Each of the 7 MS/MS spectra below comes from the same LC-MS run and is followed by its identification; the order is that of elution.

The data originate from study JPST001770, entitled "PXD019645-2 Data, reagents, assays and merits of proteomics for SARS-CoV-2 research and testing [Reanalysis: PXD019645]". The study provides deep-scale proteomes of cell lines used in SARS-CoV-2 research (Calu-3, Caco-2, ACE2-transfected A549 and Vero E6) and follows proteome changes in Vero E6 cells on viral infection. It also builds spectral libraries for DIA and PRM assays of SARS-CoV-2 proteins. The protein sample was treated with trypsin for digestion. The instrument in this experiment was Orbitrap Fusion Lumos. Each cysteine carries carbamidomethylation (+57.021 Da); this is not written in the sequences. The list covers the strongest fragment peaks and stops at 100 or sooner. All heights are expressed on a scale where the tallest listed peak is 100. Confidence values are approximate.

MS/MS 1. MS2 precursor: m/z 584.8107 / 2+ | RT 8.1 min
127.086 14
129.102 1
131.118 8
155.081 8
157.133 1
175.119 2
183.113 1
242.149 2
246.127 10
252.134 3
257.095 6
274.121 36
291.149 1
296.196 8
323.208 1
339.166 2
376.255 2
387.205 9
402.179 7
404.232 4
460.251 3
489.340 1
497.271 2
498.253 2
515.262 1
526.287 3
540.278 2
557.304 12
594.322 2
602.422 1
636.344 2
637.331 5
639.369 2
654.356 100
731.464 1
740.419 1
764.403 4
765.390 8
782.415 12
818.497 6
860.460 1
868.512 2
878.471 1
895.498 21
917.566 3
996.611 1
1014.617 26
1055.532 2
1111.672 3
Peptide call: ICLQPPPTSR 99%
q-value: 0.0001 | Precursor neutral mass: 1167.607 Da | Stretches of unproven order: P7-S9
Peak assignments:
- 175.12: y(1)
- 242.15: LQ internal
- 246.13: a(2)
- 274.12: b(2)
- 387.21: b(3)
- 402.18: CLQ internal
- 460.25: y(4)
- 515.26: b(4)
- 540.28: y(5)-NH3
- 557.30: y(5)
- 636.34: y(6)-H2O
- 637.33: y(6)-NH3
- 654.36: y(6)
- 764.40: y(7)-H2O
- 765.39: y(7)-NH3
- 782.42: y(7)
- 878.47: y(8)-NH3
- 895.50: y(8)
- 1055.53: y(9)

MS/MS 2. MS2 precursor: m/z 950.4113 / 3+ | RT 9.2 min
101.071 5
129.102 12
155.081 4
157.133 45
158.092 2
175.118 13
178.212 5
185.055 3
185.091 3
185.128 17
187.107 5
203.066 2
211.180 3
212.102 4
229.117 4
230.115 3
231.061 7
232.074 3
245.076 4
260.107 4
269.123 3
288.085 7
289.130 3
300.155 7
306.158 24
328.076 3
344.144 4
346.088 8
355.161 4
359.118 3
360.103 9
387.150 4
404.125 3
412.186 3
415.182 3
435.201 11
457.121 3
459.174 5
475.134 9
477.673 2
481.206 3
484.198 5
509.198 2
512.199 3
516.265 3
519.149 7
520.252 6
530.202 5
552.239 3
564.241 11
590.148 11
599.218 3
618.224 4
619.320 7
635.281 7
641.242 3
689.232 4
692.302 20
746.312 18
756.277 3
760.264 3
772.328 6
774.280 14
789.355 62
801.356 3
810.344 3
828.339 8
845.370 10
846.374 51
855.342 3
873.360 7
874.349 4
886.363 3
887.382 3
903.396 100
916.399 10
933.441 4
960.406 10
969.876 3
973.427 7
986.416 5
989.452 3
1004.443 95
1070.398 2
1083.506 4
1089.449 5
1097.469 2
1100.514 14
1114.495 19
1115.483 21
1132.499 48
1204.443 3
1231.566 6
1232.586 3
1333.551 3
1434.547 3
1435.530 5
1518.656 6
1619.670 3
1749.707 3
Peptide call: ALDDDEDVKVCAGDDVQTGGPGAEEMR 99%
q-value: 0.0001 | Precursor neutral mass: 2848.212 Da | Stretches of unproven order: A1-L2, E6-D7, V8-V10, C11-A12, G13-D15
Peak assignments:
- 101.07: Q immonium
- 155.08: GP internal
- 157.13: a(2)
- 158.09: y(1)-NH3
- 175.12: y(1)
- 185.13: b(2)
- 203.07: DD-CO internal
- 212.10: GGP internal
- 229.12: LD internal
- 230.12: QT internal
- 231.06: DD internal
- 232.07: CA internal
- 245.08: DE internal
- 260.11: VC internal
- 269.12: GGPG internal
- 289.13: y(2)-NH3
- 300.16: b(3)
- 306.16: y(2)
- 344.14: LDD internal
- 346.09: DDD internal
- 355.16: PGAE internal
- 359.12: AGDD internal
- 360.10: DDE internal
- 387.15: GDDV internal
- 404.13: CAGD internal
- 415.18: b(4)
- 435.20: y(3)
- 459.17: LDDD internal
- 512.20: b(5)-H2O
- 530.20: b(5)
- 564.24: y(4)
- 635.28: y(5)
- 641.24: b(6)-H2O
- 692.30: y(6)
- 756.28: b(7)-H2O
- 772.33: y(7)-NH3
- 774.28: b(7)
- 789.36: y(7)
- 846.37: y(8)
- 855.34: b(8)-H2O
- 886.36: y(9)-NH3
- 903.40: y(9)
- 1004.44: y(10)
- 1100.51: b(10)
- 1114.50: y(11)-H2O
- 1115.48: y(11)-NH3
- 1132.50: y(11)
- 1231.57: y(12)
- 1518.66: y(15)
- 1749.71: y(17)

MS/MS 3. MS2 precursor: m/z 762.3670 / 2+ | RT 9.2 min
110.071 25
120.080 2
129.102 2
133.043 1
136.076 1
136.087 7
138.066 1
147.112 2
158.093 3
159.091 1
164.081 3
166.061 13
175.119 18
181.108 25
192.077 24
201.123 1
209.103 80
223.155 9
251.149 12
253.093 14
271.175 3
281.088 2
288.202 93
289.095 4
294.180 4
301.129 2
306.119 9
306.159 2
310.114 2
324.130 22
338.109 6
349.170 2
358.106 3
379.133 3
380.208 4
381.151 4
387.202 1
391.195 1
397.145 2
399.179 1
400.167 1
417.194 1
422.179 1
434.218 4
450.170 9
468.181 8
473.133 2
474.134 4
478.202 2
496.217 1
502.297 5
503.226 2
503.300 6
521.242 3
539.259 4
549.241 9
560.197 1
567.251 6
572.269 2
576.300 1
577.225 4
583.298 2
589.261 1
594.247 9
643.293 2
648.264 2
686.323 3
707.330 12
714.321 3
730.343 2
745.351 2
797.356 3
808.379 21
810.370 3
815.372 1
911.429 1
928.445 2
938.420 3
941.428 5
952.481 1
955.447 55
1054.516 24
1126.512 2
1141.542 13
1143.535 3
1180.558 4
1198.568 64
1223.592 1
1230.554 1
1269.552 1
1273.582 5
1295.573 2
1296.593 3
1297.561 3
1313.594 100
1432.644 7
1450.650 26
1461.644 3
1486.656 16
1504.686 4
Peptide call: HLFGQPNSAYDFK 90%
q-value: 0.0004 | Precursor neutral mass: 1522.719 Da | Stretches of unproven order: H1-L2, G4-Q5, P6-N7, S8-A9, Y10-D11
Peak assignments:
- 110.07: H immonium
- 120.08: F immonium
- 129.10: y(1)-H2O
- 136.08: Y immonium
- 147.11: y(1)
- 223.16: a(2)
- 251.15: b(2)
- 294.18: y(2)
- 380.21: b(3)-H2O
- 391.20: y(3)-H2O
- 572.27: y(4)
- 583.30: b(5)
- 730.34: y(6)
- 941.43: y(8)
- 1126.51: y(10)
- 1230.55: b(11)
- 1273.58: y(11)

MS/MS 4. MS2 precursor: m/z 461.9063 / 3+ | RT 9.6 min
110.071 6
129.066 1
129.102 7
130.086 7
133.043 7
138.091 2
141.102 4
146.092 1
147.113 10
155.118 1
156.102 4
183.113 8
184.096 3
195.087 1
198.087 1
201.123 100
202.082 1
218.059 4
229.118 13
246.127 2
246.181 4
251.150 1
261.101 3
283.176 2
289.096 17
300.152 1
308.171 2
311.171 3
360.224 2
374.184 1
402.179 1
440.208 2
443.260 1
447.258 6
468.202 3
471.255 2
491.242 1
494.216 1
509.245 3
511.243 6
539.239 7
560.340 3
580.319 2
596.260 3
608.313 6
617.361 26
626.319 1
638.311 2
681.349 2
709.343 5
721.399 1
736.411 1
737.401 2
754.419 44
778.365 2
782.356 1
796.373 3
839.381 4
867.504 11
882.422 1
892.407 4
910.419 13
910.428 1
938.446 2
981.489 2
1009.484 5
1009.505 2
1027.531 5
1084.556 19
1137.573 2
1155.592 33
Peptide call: DLAGCIHGLSNVK 99%
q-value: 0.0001 | Precursor neutral mass: 1382.697 Da | Stretches of unproven order: D1-L2
Peak assignments:
- 110.07: H immonium
- 129.07: AG internal
- 129.10: y(1)-H2O
- 130.09: y(1)-NH3
- 133.04: C(cam) immonium
- 147.11: y(1)
- 195.09: HG internal
- 201.12: a(2)
- 202.08: SN internal
- 218.06: GC internal
- 229.12: b(2)
- 246.18: y(2)
- 251.15: IH internal
- 289.10: AGC internal
- 300.15: b(3)
- 308.17: IHG internal
- 360.22: y(3)
- 402.18: LAGC internal
- 447.26: y(4)
- 468.20: GCIH internal
- 560.34: y(5)
- 617.36: y(6)
- 736.41: y(7)-H2O
- 754.42: y(7)
- 867.50: y(8)
- 1027.53: y(9)
- 1084.56: y(10)
- 1137.57: y(11)-H2O
- 1155.59: y(11)

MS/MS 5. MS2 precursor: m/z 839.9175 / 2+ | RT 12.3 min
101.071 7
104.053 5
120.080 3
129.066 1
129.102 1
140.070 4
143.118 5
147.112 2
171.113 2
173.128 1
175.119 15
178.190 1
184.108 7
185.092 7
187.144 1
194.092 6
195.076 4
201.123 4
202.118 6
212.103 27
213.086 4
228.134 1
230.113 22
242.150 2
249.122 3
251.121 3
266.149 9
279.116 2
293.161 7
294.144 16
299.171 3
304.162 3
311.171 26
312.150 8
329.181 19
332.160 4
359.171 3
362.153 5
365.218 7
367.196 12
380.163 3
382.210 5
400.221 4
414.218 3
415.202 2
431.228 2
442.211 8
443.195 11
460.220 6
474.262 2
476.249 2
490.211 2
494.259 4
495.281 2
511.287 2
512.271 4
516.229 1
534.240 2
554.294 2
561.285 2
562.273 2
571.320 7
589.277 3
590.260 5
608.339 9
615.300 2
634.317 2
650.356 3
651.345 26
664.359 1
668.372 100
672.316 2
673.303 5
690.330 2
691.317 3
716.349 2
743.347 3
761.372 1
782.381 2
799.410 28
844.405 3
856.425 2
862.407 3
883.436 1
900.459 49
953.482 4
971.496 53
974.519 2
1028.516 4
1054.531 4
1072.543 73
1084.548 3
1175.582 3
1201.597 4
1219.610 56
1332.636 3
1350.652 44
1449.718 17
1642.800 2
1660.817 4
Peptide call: QTVMFTATMPPAVER 99%
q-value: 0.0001 | Precursor neutral mass: 1677.820 Da | Stretches of unproven order: Q1-T2, A12-V13
Peak assignments:
- 101.07: a(1)
- 104.05: M immonium
- 120.08: F immonium
- 143.12: AV-CO internal
- 171.11: AV internal
- 173.13: TV-CO internal
- 175.12: y(1)
- 201.12: TV internal
- 202.12: a(2)
- 212.10: b(2)-H2O
- 213.09: b(2)-NH3
- 230.11: b(2)
- 249.12: FT internal
- 251.12: MF-CO internal
- 266.15: PPA internal
- 279.12: MF internal
- 304.16: y(2)
- 311.17: b(3)-H2O
- 329.18: b(3)
- 362.15: MFT-H2O internal
- 365.22: PPAV internal
- 380.16: MFT internal
- 442.21: b(4)-H2O
- 443.20: b(4)-NH3
- 460.22: b(4)
- 474.26: y(4)
- 494.26: PPAVE internal
- 554.29: y(5)-NH3
- 571.32: y(5)
- 589.28: b(5)-H2O
- 590.26: b(5)-NH3
- 650.36: y(6)-H2O
- 651.35: y(6)-NH3
- 668.37: y(6)
- 690.33: b(6)-H2O
- 691.32: b(6)-NH3
- 782.38: y(7)-NH3
- 799.41: y(7)
- 862.41: b(8)-H2O
- 883.44: y(8)-NH3
- 900.46: y(8)
- 953.48: y(9)-H2O
- 971.50: y(9)
- 1054.53: y(10)-H2O
- 1072.54: y(10)
- 1201.60: y(11)-H2O
- 1219.61: y(11)
- 1332.64: y(12)-H2O
- 1350.65: y(12)
- 1449.72: y(13)

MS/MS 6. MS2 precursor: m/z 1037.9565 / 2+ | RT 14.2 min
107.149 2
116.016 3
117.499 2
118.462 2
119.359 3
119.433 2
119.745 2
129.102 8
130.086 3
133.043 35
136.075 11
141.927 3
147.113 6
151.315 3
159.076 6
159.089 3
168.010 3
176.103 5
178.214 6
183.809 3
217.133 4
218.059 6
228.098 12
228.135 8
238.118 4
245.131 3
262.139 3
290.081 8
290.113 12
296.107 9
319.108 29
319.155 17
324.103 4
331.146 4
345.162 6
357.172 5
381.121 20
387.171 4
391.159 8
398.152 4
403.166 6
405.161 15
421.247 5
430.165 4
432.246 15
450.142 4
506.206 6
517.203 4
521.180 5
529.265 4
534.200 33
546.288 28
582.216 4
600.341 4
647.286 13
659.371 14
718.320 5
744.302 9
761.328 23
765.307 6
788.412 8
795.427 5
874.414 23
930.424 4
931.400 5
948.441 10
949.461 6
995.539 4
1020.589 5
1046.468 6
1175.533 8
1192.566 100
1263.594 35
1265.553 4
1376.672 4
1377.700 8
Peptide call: TGCYGCLAPFCELNLGDK 99%
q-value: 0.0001 | Precursor neutral mass: 2073.898 Da | Stretches of unproven order: T1-G2, Y4-C6, P9-F10
Peak assignments:
- 129.10: y(1)-H2O
- 130.09: y(1)-NH3
- 133.04: C(cam) immonium
- 136.08: Y immonium
- 147.11: y(1)
- 159.08: b(2)
- 218.06: GC internal
- 228.14: LN internal
- 262.14: y(2)
- 290.08: CE internal
- 296.11: CY-CO internal
- 319.11: b(3)
- 319.16: y(3)
- 324.10: CY internal
- 331.15: GCL internal
- 381.12: GCY internal
- 403.17: CEL internal
- 405.16: PFC internal
- 432.25: y(4)
- 521.18: b(5)-H2O
- 529.27: y(5)-NH3
- 534.20: PFCE internal
- 546.29: y(5)
- 647.29: PFCEL internal
- 659.37: y(6)
- 761.33: PFCELN internal
- 788.41: y(7)
- 930.42: y(8)-H2O
- 948.44: y(8)
- 1175.53: y(10)-NH3
- 1192.57: y(10)
- 1263.59: y(11)
- 1376.67: y(12)

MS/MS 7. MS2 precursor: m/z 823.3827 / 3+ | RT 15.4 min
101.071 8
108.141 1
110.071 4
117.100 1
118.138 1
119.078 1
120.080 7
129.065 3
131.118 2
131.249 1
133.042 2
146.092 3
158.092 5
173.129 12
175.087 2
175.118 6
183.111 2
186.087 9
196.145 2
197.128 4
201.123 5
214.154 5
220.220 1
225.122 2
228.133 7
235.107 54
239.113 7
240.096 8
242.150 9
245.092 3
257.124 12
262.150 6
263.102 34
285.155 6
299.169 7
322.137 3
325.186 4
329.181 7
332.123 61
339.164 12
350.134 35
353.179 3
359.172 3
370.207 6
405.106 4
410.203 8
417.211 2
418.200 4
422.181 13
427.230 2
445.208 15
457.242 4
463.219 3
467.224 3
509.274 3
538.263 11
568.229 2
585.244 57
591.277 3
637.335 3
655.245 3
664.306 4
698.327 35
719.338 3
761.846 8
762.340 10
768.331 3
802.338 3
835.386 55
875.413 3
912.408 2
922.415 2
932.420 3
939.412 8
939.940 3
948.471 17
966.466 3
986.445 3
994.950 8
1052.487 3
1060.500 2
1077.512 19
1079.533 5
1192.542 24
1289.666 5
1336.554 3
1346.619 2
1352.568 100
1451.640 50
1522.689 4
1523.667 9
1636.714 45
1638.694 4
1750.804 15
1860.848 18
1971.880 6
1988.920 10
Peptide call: DFSLQQINAVCDELHIYCSR 99%
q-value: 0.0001 | Precursor neutral mass: 2467.126 Da | Stretches of unproven order: D1-F2
Peak assignments:
- 101.07: Q immonium
- 110.07: H immonium
- 120.08: F immonium
- 133.04: C(cam) immonium
- 158.09: y(1)-NH3
- 173.13: SL-CO internal
- 175.12: y(1)
- 183.11: SL-H2O internal
- 186.09: NA internal
- 201.12: SL internal
- 214.15: LQ-CO internal
- 228.13: IN internal
- 235.11: a(2)
- 242.15: LQ internal
- 245.09: b(2)-H2O
- 257.12: QQ internal
- 262.15: y(2)
- 263.10: b(2)
- 285.16: NAV internal
- 299.17: INA internal
- 322.14: a(3)
- 329.18: SLQ internal
- 332.12: b(3)-H2O
- 350.13: b(3)
- 370.21: LQQ internal
- 405.11: CDE internal
- 418.20: y(6)²⁺
- 422.18: y(3)
- 427.23: QINA internal
- 445.21: b(4)-H2O
- 457.24: SLQQ internal
- 463.22: b(4)
- 585.24: y(4)
- 591.28: b(5)
- 698.33: y(5)
- 719.34: b(6)
- 761.85: y(12)²⁺
- 835.39: y(6)
- 875.41: y(14)²⁺
- 948.47: y(7)
- 994.95: y(16)-NH3²⁺
- 1077.51: y(8)
- 1192.54: y(9)
- 1352.57: y(10)
- 1451.64: y(11)
- 1522.69: y(12)
- 1636.71: y(13)
- 1860.85: y(15)-NH3